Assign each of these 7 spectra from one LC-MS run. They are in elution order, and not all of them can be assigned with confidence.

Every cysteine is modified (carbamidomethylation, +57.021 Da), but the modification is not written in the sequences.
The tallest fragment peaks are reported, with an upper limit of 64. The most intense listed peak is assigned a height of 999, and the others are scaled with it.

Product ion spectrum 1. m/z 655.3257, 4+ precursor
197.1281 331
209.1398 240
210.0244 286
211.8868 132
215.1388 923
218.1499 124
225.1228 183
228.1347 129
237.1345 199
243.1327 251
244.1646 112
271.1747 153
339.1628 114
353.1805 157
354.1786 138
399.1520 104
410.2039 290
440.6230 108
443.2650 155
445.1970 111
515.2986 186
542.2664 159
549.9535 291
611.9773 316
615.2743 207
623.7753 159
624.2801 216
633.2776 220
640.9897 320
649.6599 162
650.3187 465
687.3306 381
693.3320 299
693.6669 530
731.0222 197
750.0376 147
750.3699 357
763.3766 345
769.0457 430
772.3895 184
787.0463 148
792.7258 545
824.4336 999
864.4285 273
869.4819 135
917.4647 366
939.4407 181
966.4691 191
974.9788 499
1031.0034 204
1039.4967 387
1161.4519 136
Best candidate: ELAGGLEDGEPQQKRAHTEEPQAK [0.90]
Modified residues: none; Calculated mass: 2617.2732 Da; Matched intensity: 64%; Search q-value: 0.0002; Residues the ladder does not order: E1-L2, G9-E10, P11-A16, H17-E20, P21-Q22, A23-K24
Fragment assignments:
197.1281 331 ?
209.1398 240 ?
210.0244 286 ?
211.8868 132 ?
215.1388 923 a2
218.1499 124 y2
225.1228 183 b2-H2O
228.1347 129 GGL internal
237.1345 199 ?
243.1327 251 b2
244.1646 112 ?
271.1747 153 ?
339.1628 114 ?
353.1805 157 b4-H2O
354.1786 138 PQQ internal
399.1520 104 DGEP internal
410.2039 290 b5-H2O
440.6230 108 ?
443.2650 155 y4
445.1970 111 ?
515.2986 186 ?
542.2664 159 ?
549.9535 291 y14 3+
611.9773 316 y16 3+
615.2743 207 ?
623.7753 159 ?
624.2801 216 ?
633.2776 220 ?
640.9897 320 ?
649.6599 162 ?
650.3187 465 y17 3+
687.3306 381 ?
693.3320 299 y18 3+
693.6669 530 y18 3+ isotope
731.0222 197 y19 3+
750.0376 147 y20 3+
750.3699 357 y20 3+ isotope
763.3766 345 ?
769.0457 430 y21 3+
772.3895 184 ?
787.0463 148 ?
792.7258 545 y22 3+
824.4336 999 y14 2+
864.4285 273 ?
869.4819 135 ?
917.4647 366 y16 2+
939.4407 181 y8
966.4691 191 y17-NH3 2+
974.9788 499 y17 2+
1031.0034 204 y18-NH3 2+
1039.4967 387 y18 2+
1161.4519 136 ?

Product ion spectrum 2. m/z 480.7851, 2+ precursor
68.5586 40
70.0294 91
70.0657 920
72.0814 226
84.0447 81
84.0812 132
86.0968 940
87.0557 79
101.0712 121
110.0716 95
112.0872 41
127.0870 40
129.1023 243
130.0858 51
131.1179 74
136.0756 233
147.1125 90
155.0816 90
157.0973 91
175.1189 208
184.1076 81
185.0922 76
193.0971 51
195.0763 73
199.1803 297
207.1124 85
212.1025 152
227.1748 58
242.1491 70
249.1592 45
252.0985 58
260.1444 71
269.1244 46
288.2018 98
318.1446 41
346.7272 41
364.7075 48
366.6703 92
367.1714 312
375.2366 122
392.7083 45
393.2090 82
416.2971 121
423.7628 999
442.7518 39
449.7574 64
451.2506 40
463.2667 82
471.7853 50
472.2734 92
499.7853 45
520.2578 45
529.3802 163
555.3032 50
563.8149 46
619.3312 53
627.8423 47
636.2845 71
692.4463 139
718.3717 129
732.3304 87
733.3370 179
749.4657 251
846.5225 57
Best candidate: NPGYIKLR [0.99]
Modified residues: none; Calculated mass: 959.5553 Da; Matched intensity: 59%; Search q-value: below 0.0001; Residues the ladder does not order: none
Fragment assignments:
68.5586 40 ?
70.0294 91 ?
70.0657 920 P immonium
72.0814 226 ?
84.0447 81 ?
84.0812 132 K-NH3 immonium
86.0968 940 L/I immonium
87.0557 79 a1
101.0712 121 ?
110.0716 95 ?
112.0872 41 R-NH3 immonium
127.0870 40 PG-CO internal
129.1023 243 ?
130.0858 51 ?
131.1179 74 ?
136.0756 233 Y immonium
147.1125 90 ?
155.0816 90 PG internal
157.0973 91 ?
175.1189 208 y1
184.1076 81 a2
185.0922 76 ?
193.0971 51 ?
195.0763 73 b2-NH3
199.1803 297 ?
207.1124 85 ?
212.1025 152 b2
227.1748 58 ?
242.1491 70 ?
249.1592 45 ?
252.0985 58 b3-NH3
260.1444 71 ?
269.1244 46 b3
288.2018 98 y2
318.1446 41 PGY internal
346.7272 41 y5 2+
364.7075 48 ?
366.6703 92 ?
367.1714 312 ?
375.2366 122 y6 2+
392.7083 45 ?
393.2090 82 ?
416.2971 121 y3
423.7628 999 y7 2+
442.7518 39 ?
449.7574 64 ?
451.2506 40 ?
463.2667 82 ?
471.7853 50 ?
472.2734 92 p-NH3 2+
499.7853 45 ?
520.2578 45 ?
529.3802 163 y4
555.3032 50 ?
563.8149 46 ?
619.3312 53 ?
627.8423 47 ?
636.2845 71 ?
692.4463 139 y5
718.3717 129 ?
732.3304 87 ?
733.3370 179 ?
749.4657 251 y6
846.5225 57 y7

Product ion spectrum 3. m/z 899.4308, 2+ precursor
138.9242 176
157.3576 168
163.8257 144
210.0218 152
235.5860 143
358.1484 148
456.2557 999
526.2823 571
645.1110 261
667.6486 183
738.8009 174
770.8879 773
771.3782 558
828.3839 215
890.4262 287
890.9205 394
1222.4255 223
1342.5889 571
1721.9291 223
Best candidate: AADCISEPVNREPPSR [0.90]
Modified residues: only the fixed ones; Calculated mass: 1796.8475 Da; Matched intensity: 60%; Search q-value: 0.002; Residues the ladder does not order: C4-E7, P8-E12, P13-R16
Fragment assignments:
138.9242 176 ?
157.3576 168 ?
163.8257 144 ?
210.0218 152 ?
235.5860 143 ?
358.1484 148 ?
456.2557 999 y4
526.2823 571 y9 2+
645.1110 261 ?
667.6486 183 ?
738.8009 174 ?
770.8879 773 y13 2+
771.3782 558 ?
828.3839 215 y14 2+
890.4262 287 p-H2O 2+
890.9205 394 p-NH3 2+
1222.4255 223 ?
1342.5889 571 b12
1721.9291 223 ?

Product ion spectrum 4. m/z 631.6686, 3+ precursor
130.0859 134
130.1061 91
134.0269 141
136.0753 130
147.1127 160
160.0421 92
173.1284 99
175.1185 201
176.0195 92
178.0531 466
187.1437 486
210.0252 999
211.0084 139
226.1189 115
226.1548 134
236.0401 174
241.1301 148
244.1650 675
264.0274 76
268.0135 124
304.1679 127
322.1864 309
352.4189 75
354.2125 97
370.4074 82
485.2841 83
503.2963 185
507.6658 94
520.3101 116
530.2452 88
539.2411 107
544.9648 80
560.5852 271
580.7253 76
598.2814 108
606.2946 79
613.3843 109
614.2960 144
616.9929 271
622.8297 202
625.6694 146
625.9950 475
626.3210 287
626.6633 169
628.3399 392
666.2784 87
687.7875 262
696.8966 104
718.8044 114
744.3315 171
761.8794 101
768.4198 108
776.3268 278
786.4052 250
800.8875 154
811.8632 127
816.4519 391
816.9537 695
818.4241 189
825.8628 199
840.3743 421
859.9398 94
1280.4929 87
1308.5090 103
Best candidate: TRLAADVGKSGTEREFR [0.90]
Modified residues: none; Calculated mass: 1891.9864 Da; Matched intensity: 21%; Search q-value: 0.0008; Residues the ladder does not order: T1-R2, A4-D6, V7-E13
Fragment assignments:
130.0859 134 ?
130.1061 91 ?
134.0269 141 ?
136.0753 130 ?
147.1127 160 ?
160.0421 92 ?
173.1284 99 ?
175.1185 201 y1
176.0195 92 ?
178.0531 466 ?
187.1437 486 ?
210.0252 999 ?
211.0084 139 ?
226.1189 115 y3 2+
226.1548 134 ?
236.0401 174 ?
241.1301 148 b2-NH3
244.1650 675 ?
264.0274 76 ?
268.0135 124 ?
304.1679 127 y4 2+
322.1864 309 y2
352.4189 75 ?
354.2125 97 b3-NH3
370.4074 82 ?
485.2841 83 ?
503.2963 185 ?
507.6658 94 ?
520.3101 116 ?
530.2452 88 ?
539.2411 107 ?
544.9648 80 ?
560.5852 271 ?
580.7253 76 ?
598.2814 108 ?
606.2946 79 ?
613.3843 109 ?
614.2960 144 ?
616.9929 271 ?
622.8297 202 ?
625.6694 146 p-H2O 3+
625.9950 475 p-NH3 3+
626.3210 287 ?
626.6633 169 ?
628.3399 392 b6
666.2784 87 ?
687.7875 262 ?
696.8966 104 ?
718.8044 114 ?
744.3315 171 ?
761.8794 101 y14 2+
768.4198 108 ?
776.3268 278 ?
786.4052 250 b15 2+
800.8875 154 ?
811.8632 127 ?
816.4519 391 ?
816.9537 695 ?
818.4241 189 y15 2+
825.8628 199 ?
840.3743 421 ?
859.9398 94 b16 2+
1280.4929 87 ?
1308.5090 103 ?

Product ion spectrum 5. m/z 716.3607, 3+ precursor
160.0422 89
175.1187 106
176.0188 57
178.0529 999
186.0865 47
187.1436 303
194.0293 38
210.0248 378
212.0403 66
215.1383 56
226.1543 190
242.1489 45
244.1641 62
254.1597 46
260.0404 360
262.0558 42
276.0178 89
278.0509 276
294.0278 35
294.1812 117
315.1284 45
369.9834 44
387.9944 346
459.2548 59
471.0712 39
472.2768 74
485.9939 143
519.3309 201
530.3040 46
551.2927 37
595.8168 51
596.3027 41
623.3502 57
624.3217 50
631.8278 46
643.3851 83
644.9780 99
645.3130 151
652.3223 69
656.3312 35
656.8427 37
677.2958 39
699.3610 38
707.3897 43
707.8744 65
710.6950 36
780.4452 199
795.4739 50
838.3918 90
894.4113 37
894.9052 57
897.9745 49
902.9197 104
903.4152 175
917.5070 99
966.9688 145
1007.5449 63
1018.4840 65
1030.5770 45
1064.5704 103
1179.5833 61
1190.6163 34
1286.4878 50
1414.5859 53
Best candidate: TLKEACDQHGPDLYPKFK [0.45]; TLKEACDQHGPDIYPKFK [0.45]
The sequence fits with Ile and with Leu.
Fragment assignments under the best match:
160.0422 89 ?
175.1187 106 ?
176.0188 57 ?
178.0529 999 ?
186.0865 47 ?
187.1436 303 a2
194.0293 38 ?
210.0248 378 ?
212.0403 66 ?
215.1383 56 b2
226.1543 190 ?
242.1489 45 ?
244.1641 62 ?
254.1597 46 ?
260.0404 360 ?
262.0558 42 ?
276.0178 89 ?
278.0509 276 ?
294.0278 35 ?
294.1812 117 y2
315.1284 45 ?
369.9834 44 ?
387.9944 346 ?
459.2548 59 ?
471.0712 39 ?
472.2768 74 b4
485.9939 143 ?
519.3309 201 y4
530.3040 46 ?
551.2927 37 ?
595.8168 51 ?
596.3027 41 ?
623.3502 57 ?
624.3217 50 ?
631.8278 46 ?
643.3851 83 ?
644.9780 99 y16 3+
645.3130 151 y16 3+ isotope
652.3223 69 ?
656.3312 35 ?
656.8427 37 y11-NH3 2+
677.2958 39 ?
699.3610 38 ?
707.3897 43 ?
707.8744 65 ?
710.6950 36 ?
780.4452 199 ?
795.4739 50 y6
838.3918 90 y14 2+
894.4113 37 y15-NH3 2+
894.9052 57 y15-NH3 2+ isotope
897.9745 49 ?
902.9197 104 y15 2+
903.4152 175 y15 2+ isotope
917.5070 99 ?
966.9688 145 y16 2+
1007.5449 63 y8
1018.4840 65 ?
1030.5770 45 ?
1064.5704 103 y9
1179.5833 61 ?
1190.6163 34 ?
1286.4878 50 ?
1414.5859 53 ?

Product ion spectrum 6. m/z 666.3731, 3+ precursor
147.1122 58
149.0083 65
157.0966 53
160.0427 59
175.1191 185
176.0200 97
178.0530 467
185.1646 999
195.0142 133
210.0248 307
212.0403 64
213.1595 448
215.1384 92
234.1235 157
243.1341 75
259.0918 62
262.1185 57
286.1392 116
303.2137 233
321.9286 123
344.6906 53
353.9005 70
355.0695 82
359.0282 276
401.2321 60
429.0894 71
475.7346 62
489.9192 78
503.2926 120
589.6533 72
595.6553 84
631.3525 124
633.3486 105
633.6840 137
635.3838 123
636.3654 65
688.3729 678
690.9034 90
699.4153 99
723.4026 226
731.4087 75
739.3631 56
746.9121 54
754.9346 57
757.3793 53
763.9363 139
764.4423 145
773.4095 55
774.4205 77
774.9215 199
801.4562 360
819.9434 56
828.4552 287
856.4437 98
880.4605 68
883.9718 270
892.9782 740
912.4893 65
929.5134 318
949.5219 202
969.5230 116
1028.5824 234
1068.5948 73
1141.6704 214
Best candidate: VLEEEQKLVQLGQAEKR [0.99]
Modified residues: none; Calculated mass: 1996.0953 Da; Matched intensity: 70%; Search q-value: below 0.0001; Residues the ladder does not order: A14-E15
Fragment assignments:
147.1122 58 ?
149.0083 65 ?
157.0966 53 ?
160.0427 59 ?
175.1191 185 y1
176.0200 97 ?
178.0530 467 ?
185.1646 999 a2
195.0142 133 ?
210.0248 307 ?
212.0403 64 ?
213.1595 448 b2
215.1384 92 LE-CO internal
234.1235 157 ?
243.1341 75 LE internal
259.0918 62 EE internal
262.1185 57 ?
286.1392 116 ?
303.2137 233 y2
321.9286 123 ?
344.6906 53 y6 2+
353.9005 70 ?
355.0695 82 ?
359.0282 276 ?
401.2321 60 y7 2+
429.0894 71 ?
475.7346 62 ?
489.9192 78 ?
503.2926 120 y4
589.6533 72 ?
595.6553 84 y15 3+
631.3525 124 y5
633.3486 105 y16 3+
633.6840 137 y16 3+ isotope
635.3838 123 y11 2+
636.3654 65 ?
688.3729 678 y6
690.9034 90 y12-NH3 2+
699.4153 99 y12 2+
723.4026 226 ?
731.4087 75 ?
739.3631 56 ?
746.9121 54 ?
754.9346 57 y13-H2O 2+
757.3793 53 ?
763.9363 139 y13 2+
764.4423 145 y13 2+ isotope
773.4095 55 ?
774.4205 77 b14-H2O 2+
774.9215 199 b14-NH3 2+
801.4562 360 y7
819.9434 56 y14-NH3 2+
828.4552 287 y14 2+
856.4437 98 b7
880.4605 68 ?
883.9718 270 y15-H2O 2+
892.9782 740 y15 2+
912.4893 65 y8-NH3
929.5134 318 y8
949.5219 202 y16 2+
969.5230 116 b8
1028.5824 234 y9
1068.5948 73 b9
1141.6704 214 y10

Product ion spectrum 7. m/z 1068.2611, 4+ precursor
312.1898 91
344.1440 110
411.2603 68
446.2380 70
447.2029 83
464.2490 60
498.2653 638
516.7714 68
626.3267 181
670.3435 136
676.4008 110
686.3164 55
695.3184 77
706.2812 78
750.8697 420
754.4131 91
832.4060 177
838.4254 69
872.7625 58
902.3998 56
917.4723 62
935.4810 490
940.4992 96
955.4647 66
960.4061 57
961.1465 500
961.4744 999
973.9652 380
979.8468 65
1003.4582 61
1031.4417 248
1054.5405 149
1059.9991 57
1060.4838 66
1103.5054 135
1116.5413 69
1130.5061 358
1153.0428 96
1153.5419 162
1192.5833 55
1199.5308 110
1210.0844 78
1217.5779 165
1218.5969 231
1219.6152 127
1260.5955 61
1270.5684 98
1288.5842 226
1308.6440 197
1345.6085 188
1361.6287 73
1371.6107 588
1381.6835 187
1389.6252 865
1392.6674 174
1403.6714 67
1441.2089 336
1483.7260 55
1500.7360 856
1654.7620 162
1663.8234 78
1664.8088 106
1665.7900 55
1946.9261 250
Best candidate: DLDFSTSHGAVSATPPAPTLVSGDPWYPWYNWKQPPER [0.99]
Modified residues: none; Calculated mass: 4269.0232 Da; Matched intensity: 79%; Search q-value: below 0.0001; Residues the ladder does not order: D1-D3, S5-G9, S12-A13, P16-A17, P18-L20, G23-D24, P25-W26, W29-Y30, P35-R38
Fragment assignments:
312.1898 91 PTL internal
344.1440 110 b3
411.2603 68 PTLV internal
446.2380 70 ?
447.2029 83 PWY internal
464.2490 60 PPAPT internal
498.2653 638 y4
516.7714 68 ?
626.3267 181 y5
670.3435 136 ?
676.4008 110 ?
686.3164 55 b14-H2O 2+
695.3184 77 b14 2+
706.2812 78 ?
750.8697 420 y11 2+
754.4131 91 y6
832.4060 177 y12 2+
838.4254 69 ?
872.7625 58 y21 3+
902.3998 56 ?
917.4723 62 ?
935.4810 490 ?
940.4992 96 y7
955.4647 66 ?
960.4061 57 b9
961.1465 500 y24 3+
961.4744 999 y24 3+ isotope
973.9652 380 y14 2+
979.8468 65 ?
1003.4582 61 ?
1031.4417 248 b10
1054.5405 149 y8
1059.9991 57 y16 2+
1060.4838 66 ?
1103.5054 135 y17 2+
1116.5413 69 ?
1130.5061 358 b11
1153.0428 96 y18 2+
1153.5419 162 b24-H2O 2+
1192.5833 55 ?
1199.5308 110 b12-H2O
1210.0844 78 ?
1217.5779 165 ?
1218.5969 231 ?
1219.6152 127 ?
1260.5955 61 y34 3+
1270.5684 98 b13-H2O
1288.5842 226 b13
1308.6440 197 y21 2+
1345.6085 188 ?
1361.6287 73 a14
1371.6107 588 b14-H2O
1381.6835 187 ?
1389.6252 865 b14
1392.6674 174 y23 2+
1403.6714 67 y10
1441.2089 336 y24 2+
1483.7260 55 y11-NH3
1500.7360 856 y11
1654.7620 162 b17
1663.8234 78 y12
1664.8088 106 ?
1665.7900 55 b31 2+
1946.9261 250 y14

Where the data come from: Species in the dataset: Homo sapiens and Mus musculus. The digestion used trypsin. The experiment used Q Exactive as its mass spectrometer.